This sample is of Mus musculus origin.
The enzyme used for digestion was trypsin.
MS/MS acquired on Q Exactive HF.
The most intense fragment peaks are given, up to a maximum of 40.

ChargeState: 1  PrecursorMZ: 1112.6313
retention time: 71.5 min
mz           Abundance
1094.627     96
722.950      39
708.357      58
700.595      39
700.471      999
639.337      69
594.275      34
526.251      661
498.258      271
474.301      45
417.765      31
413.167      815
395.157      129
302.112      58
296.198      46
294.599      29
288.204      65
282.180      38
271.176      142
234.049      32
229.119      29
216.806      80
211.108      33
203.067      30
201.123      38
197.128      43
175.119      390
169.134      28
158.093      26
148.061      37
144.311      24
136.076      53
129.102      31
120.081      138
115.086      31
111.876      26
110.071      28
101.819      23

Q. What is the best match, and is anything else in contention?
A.
  [-17.0265]-QVSDLISVLR: 0.99

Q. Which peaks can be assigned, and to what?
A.
175.119  y1
288.204  y2
474.301  y4
700.471  y6
211.108  b2
413.167  b4
526.251  b5
639.337  b6
708.357  b7-H2O
498.258  a5
1094.627  precursor-H2O
201.123  int IS
203.067  int SD
229.119  int DL

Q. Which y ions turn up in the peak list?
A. y1, y2, y4 and y6.